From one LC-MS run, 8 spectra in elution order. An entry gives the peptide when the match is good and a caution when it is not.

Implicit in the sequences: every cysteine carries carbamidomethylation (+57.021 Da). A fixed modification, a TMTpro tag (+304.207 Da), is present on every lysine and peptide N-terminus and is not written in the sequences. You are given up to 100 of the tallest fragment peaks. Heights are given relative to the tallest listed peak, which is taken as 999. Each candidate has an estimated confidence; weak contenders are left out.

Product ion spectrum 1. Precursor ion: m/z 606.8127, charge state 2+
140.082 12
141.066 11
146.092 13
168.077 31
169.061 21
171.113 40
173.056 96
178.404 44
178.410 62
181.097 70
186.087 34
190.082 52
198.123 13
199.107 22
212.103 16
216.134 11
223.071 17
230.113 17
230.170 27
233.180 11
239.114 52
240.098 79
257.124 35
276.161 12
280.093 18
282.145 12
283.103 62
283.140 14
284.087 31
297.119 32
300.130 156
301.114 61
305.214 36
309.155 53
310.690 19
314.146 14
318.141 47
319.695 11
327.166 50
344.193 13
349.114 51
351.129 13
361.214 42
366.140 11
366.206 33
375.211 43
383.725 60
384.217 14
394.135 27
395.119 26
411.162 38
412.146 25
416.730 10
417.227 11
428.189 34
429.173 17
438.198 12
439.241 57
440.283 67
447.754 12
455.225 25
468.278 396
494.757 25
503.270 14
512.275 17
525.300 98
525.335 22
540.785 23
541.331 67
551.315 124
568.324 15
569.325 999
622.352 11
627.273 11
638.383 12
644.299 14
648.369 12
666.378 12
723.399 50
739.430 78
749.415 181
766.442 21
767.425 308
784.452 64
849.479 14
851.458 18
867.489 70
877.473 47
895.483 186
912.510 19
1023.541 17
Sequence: YTPTQQGN
How sure: 99%
Explained intensity: 70%
Source protein: Filamin-B (FLNB, O75369)
Ion assignments: 569.33 [b_2], 468.28 [b_1], 767.43 [b_4], 895.48 [b_5], 749.42 [b_4-H2O], 300.13 [y_3-H2O], 551.32 [b_2-H2O], 173.06 [y_2-NH3], 739.43 [a_4], 181.10 [TP-H2O internal], 867.49 [a_5], 440.28 [a_1], 541.33 [a_2], 301.11 [y_3-NH3], 309.16 [PTQ-H2O internal], 190.08 [y_2], 327.17 [PTQ internal], 877.47 [b_5-H2O], 318.14 [y_3], 171.11 [TP-CO internal], 305.21 [cleaved tag], 257.12 [QQ internal], 428.19 [y_4-H2O], 186.09 [QG internal], 455.23 [PTQQ internal], 199.11 [TP internal], 429.17 [y_4-NH3], 230.11 [TQ internal], 1023.54 [b_6], 212.10 [TQ-H2O internal], 644.30 [y_6], 314.15 [QQG internal], 666.38 [b_3], 648.37 [b_3-H2O], 638.38 [a_3], 627.27 [y_6-NH3]

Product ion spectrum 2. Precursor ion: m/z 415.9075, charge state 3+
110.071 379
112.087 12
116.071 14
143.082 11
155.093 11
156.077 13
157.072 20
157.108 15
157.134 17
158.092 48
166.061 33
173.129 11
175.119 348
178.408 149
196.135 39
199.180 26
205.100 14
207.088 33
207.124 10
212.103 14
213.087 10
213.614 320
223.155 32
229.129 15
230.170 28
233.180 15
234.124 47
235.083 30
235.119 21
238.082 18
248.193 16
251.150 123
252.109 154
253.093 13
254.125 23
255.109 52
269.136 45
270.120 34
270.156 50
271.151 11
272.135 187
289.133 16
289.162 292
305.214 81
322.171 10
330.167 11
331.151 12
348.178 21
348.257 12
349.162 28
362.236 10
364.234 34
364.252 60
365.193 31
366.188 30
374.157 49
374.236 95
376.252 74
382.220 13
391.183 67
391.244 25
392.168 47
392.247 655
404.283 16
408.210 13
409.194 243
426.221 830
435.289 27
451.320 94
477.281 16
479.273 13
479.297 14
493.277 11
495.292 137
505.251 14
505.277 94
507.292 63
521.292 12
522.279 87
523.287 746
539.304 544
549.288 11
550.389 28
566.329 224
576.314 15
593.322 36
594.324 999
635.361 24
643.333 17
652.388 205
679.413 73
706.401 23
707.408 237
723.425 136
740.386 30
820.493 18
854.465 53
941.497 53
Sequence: SMALIHNR
How sure: 99%
Explained intensity: 81%
Source protein: DNA replication licensing factor MCM4 (MCM4, P33991)
Ion assignments: 594.32 [b_3], 426.22 [y_3], 523.29 [b_2], 392.25 [b_1], 539.30 [y_4], 110.07 [immonium H], 175.12 [y_1], 213.61 [y_3 2+], 289.16 [y_2], 409.19 [y_3-NH3], 707.41 [b_4], 566.33 [a_3], 652.39 [y_5], 272.14 [y_2-NH3], 252.11 [HN internal], 495.29 [a_2], 723.43 [y_6], 251.15 [IH internal], 505.28 [b_2-H2O], 522.28 [y_4-NH3], 305.21 [cleaved tag], 679.41 [a_4], 364.25 [a_1], 854.47 [y_7], 270.16 [y_4 2+], 158.09 [y_1-NH3], 364.23 [LIH internal], 223.16 [IH-CO internal], 365.19 [IHN internal], 635.36 [y_5-NH3], 706.40 [y_6-NH3], 820.49 [b_5], 576.31 [b_3-H2O], 157.11 [y_1-H2O], 205.10 [y_3-NH3 2+], 408.21 [y_3-H2O], 112.09 [immonium R-NH3], 521.29 [y_4-H2O], 271.15 [y_2-H2O]

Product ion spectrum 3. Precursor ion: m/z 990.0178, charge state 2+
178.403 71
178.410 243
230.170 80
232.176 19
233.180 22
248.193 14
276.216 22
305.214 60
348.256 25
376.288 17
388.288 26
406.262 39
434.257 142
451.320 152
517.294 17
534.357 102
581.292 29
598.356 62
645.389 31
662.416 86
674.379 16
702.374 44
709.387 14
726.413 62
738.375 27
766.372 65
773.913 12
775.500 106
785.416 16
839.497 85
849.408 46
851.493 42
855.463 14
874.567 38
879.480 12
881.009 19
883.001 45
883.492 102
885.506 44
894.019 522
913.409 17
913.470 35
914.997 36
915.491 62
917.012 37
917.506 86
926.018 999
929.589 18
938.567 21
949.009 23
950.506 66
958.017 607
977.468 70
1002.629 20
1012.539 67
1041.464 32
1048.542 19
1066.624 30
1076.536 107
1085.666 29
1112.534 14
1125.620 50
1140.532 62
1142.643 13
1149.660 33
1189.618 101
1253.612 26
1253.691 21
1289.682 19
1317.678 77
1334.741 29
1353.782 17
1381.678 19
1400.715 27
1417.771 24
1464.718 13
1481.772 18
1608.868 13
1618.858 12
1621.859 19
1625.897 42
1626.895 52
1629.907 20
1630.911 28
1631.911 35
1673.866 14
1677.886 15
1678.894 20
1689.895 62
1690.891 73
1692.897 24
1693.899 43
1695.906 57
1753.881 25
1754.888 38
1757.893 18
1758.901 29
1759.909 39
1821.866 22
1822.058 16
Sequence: EMGQM[Dioxidation]QVLQM[Oxidation]K
How sure: 25%
Could also be: EM[Dioxidation]GQMQVLQM[Oxidation]K 15%
Ion assignments, assuming the first: 958.02 [precursor-CH4SO 2+], 451.32 [y_1], 434.26 [b_1], 775.50 [y_4-CH4SO], 534.36 [y_2-CH4SO], 662.42 [y_3-CH4SO], 839.50 [y_4], 1140.53 [b_7], 726.41 [y_3], 598.36 [y_2], 305.21 [cleaved tag], 406.26 [a_1], 874.57 [y_5-CH4SO], 1041.46 [b_6], 1066.62 [y_6], 1253.61 [b_8], 938.57 [y_5], 1002.63 [y_6-CH4SO], 1381.68 [b_9], 1481.77 [y_10-CH4SO], 913.41 [b_5], 709.39 [y_3-NH3], 1112.53 [a_7], 1464.72 [b_10-CH4SO]

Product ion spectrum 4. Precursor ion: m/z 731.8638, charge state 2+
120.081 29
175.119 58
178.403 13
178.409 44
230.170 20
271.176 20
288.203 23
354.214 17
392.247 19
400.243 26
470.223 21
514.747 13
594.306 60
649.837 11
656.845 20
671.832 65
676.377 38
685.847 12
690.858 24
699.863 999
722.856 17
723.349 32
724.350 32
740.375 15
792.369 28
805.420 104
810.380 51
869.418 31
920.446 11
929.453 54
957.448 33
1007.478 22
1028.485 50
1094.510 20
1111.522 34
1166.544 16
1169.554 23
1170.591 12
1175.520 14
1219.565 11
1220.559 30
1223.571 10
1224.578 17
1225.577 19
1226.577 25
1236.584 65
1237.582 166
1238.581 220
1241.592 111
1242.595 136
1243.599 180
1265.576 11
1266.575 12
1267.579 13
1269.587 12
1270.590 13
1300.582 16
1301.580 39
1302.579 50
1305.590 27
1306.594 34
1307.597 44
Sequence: SSDESFAM[Oxidation]IR
How sure: 90%
Explained intensity: 52%
Source protein: Succinyl-CoA:3-ketoacid coenzyme A transferase 1, mitochondrial (OXCT1, P55809)
Ion assignments: 699.86 [precursor-CH4SO 2+], 805.42 [y_7-CH4SO], 594.31 [b_3], 175.12 [y_1], 929.45 [a_6], 810.38 [b_5], 1028.49 [b_7], 676.38 [y_6-CH4SO], 1111.52 [b_8-CH4SO], 957.45 [b_6], 723.35 [b_4], 869.42 [y_7], 120.08 [immonium F], 792.37 [b_5-H2O], 288.20 [y_2], 1007.48 [y_9-CH4SO], 271.18 [y_2-NH3], 392.25 [b_1], 722.86 [precursor-H2O 2+], 740.38 [y_6], 1175.52 [b_8], 1270.59 [b_9-H2O], 920.45 [y_8-CH4SO]

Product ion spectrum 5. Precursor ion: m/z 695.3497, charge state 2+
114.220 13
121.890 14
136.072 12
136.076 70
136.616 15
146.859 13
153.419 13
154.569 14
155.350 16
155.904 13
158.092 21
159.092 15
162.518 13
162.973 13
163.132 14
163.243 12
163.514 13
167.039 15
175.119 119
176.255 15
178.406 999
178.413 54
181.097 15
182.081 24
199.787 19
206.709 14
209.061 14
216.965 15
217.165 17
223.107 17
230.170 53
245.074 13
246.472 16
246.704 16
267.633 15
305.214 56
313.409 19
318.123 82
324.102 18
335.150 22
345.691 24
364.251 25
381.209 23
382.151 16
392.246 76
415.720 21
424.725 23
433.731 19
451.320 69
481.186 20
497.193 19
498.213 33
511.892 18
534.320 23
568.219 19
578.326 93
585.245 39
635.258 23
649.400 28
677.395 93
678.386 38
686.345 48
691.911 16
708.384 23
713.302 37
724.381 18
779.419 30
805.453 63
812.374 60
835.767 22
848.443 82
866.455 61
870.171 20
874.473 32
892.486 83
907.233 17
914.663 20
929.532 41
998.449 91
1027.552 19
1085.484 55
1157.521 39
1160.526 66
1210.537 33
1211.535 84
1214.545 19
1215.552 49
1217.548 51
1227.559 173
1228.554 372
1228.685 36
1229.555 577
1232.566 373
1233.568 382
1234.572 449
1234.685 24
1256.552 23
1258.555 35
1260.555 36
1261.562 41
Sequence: SWVQSYCR
How sure: 99%
Explained intensity: 19%
Source protein: DNA-dependent protein kinase catalytic subunit (PRKDC, P78527)
Ion assignments: 175.12 [y_1], 677.40 [b_3], 578.33 [b_2], 998.45 [y_7], 892.49 [b_5], 318.12 [y_2-NH3], 392.25 [b_1], 136.08 [immonium Y], 805.45 [b_4], 812.37 [y_6], 305.21 [cleaved tag], 686.35 [precursor-H2O 2+], 585.25 [y_4], 713.30 [y_5], 498.21 [y_3], 874.47 [b_5-H2O], 649.40 [a_3], 364.25 [a_1], 335.15 [y_2], 158.09 [y_1-NH3], 481.19 [y_3-NH3], 568.22 [y_4-NH3], 159.09 [immonium W]

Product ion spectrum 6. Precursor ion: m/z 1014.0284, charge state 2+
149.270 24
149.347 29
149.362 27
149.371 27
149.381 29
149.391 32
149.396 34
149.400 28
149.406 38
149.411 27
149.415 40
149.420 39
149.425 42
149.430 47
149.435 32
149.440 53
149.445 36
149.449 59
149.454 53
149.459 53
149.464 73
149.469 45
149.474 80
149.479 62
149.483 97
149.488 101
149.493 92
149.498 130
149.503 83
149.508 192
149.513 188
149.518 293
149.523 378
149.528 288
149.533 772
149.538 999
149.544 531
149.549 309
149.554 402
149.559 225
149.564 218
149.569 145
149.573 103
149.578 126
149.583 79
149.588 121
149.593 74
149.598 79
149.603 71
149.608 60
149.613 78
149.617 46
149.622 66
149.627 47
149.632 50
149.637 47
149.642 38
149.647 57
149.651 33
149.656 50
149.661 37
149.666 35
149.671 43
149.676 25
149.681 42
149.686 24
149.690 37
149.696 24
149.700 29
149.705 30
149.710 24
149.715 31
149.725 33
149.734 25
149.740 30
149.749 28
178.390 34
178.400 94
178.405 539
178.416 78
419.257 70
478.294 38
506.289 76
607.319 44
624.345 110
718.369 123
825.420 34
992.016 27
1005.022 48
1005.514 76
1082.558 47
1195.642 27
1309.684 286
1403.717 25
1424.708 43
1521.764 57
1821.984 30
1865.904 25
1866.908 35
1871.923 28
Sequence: NSPN[Deamidated]NISGISNPPGTPR
How sure: 90%
Explained intensity: 11%
Source protein: Single-stranded DNA-binding protein 3 (SSBP3, Q9BWW4)
Ion assignments: 1309.68 [y_13], 718.37 [b_4], 624.35 [y_6], 1005.51 [precursor-NH3 2+], 506.29 [b_2], 419.26 [b_1], 1521.76 [y_15], 1005.02 [precursor-H2O 2+], 1082.56 [y_11], 607.32 [y_6-NH3], 1424.71 [y_14], 478.29 [a_2], 825.42 [y_8], 1195.64 [y_12], 1403.72 [b_11]

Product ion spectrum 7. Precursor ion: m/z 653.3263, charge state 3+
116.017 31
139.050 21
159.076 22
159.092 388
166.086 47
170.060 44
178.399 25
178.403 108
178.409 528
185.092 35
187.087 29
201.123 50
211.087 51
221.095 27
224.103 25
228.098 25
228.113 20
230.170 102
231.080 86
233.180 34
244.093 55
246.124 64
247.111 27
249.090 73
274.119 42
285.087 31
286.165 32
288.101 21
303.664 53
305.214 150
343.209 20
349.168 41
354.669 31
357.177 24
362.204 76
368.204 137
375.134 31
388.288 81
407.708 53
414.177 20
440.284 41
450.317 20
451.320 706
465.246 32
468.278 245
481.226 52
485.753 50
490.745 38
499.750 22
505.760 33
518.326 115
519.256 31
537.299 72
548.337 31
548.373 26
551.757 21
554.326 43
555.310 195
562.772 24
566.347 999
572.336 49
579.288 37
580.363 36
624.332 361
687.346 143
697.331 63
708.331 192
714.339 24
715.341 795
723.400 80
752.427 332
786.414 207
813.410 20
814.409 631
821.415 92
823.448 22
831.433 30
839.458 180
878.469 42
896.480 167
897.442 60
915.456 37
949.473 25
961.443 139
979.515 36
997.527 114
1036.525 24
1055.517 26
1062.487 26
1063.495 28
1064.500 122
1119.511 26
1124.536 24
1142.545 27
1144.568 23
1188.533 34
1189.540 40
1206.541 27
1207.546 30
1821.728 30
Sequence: YSCVM[Oxidation]TGSWDK
How sure: 99%
Explained intensity: 65%
Source protein: mRNA export factor RAE1 (RAE1, P78406)
Ion assignments: 566.35 [y_2], 715.34 [b_3], 451.32 [y_1], 814.41 [b_4], 159.09 [immonium W], 752.43 [y_3], 468.28 [b_1], 786.41 [a_4], 555.31 [b_2], 839.46 [y_4], 896.48 [y_5], 305.21 [cleaved tag], 687.35 [a_3], 961.44 [b_5], 368.20 [y_3-NH3 2+], 997.53 [y_6], 231.08 [M[Oxidation]T-H2O internal], 249.09 [M[Oxidation]T internal], 537.30 [b_2-H2O], 246.12 [SW-CO internal], 697.33 [b_3-H2O], 897.44 [b_5-CH4SO], 274.12 [SW internal], 878.47 [y_5-H2O], 440.28 [a_1], 1189.54 [b_8-H2O M+1], 979.52 [y_6-H2O], 1188.53 [b_8-H2O], 548.34 [y_2-H2O], 1207.55 [b_8 M+1], 1063.50 [b_6 M+1], 1142.55 [b_8-CH4SO], 1206.54 [b_8], 221.10 [M[Oxidation]T-CO internal], 247.11 [VM[Oxidation] internal], 1062.49 [b_6], 1119.51 [b_7], 1055.52 [b_7-CH4SO], 1144.57 [y_7], 159.08 [TG internal]

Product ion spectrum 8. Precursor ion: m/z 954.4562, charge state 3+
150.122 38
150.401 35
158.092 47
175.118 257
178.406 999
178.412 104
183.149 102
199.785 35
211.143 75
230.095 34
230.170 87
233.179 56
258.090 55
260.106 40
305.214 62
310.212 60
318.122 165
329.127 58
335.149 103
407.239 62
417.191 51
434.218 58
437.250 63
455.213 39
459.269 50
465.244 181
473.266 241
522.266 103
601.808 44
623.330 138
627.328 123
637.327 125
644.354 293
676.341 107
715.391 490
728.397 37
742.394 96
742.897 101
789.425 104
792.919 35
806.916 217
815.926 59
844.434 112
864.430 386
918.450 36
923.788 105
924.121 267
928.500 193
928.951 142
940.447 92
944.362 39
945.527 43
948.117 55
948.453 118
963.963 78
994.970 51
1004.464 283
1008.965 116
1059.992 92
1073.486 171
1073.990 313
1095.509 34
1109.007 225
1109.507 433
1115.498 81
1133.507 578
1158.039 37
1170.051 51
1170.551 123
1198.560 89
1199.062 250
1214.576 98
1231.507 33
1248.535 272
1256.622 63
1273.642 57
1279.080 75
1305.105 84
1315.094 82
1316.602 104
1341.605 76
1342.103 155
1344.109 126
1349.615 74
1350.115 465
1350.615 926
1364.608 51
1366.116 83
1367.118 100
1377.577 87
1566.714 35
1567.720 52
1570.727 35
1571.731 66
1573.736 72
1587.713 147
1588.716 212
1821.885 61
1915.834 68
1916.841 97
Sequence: CGPGLRPCAPLEDECEAPLVCR isolated at M+1
How sure: 99%
Explained intensity: 61%
Source protein: Delta-like protein 3 (DLL3, Q9NYJ7)
Ion assignments: 1133.51 [y_9], 715.39 [y_6], 1109.51 [b_17 2+ M+1], 864.43 [b_13 2+], 1073.99 [b_16 2+ M+1], 644.35 [y_5], 1004.46 [y_8], 1248.54 [y_10], 175.12 [y_1], 1199.06 [y_21 2+ M+1], 473.27 [b_6 2+], 1109.01 [b_17 2+], 806.92 [b_12 2+], 1588.72 [y_13 M+1], 928.50 [b_6-NH3], 465.24 [b_1], 1073.49 [b_16 2+], 318.12 [y_2-NH3], 1587.71 [y_13], 928.95 [b_14 2+], 637.33 [b_9 2+], 627.33 [y_5-NH3], 1170.55 [y_20 2+ M+1], 948.45 [precursor-NH3 3+], 1008.97 [b_15 2+], 844.43 [y_7], 676.34 [b_4], 789.43 [b_5], 335.15 [y_2], 522.27 [b_2], 183.15 [PL-CO internal], 742.90 [b_11 2+ M+1], 1916.84 [y_16 M+1], 742.39 [b_11 2+], 1198.56 [y_21 2+], 1377.58 [y_11], 1115.50 [y_9-H2O], 211.14 [PL internal], 1915.83 [y_16], 437.25 [a_1], 1256.62 [b_9-NH3], 305.21 [cleaved tag], 310.21 [PLV internal], 329.13 [PCA internal], 434.22 [y_3], 1273.64 [b_9], 948.12 [precursor-H2O 3+], 258.09 [PC internal], 417.19 [y_3-NH3], 1170.05 [y_20 2+], 158.09 [y_1-NH3], 601.81 [b_8 2+], 945.53 [b_6], 260.11 [VC internal], 455.21 [PLED internal], 230.10 [PC-CO internal], 1231.51 [y_10-NH3]

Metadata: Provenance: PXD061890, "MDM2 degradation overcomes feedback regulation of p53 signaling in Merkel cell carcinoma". Sample from Homo sapiens. Proteolysis was carried out with trypsin. Which instrument and fragmentation? Orbitrap Fusion Lumos and HCD.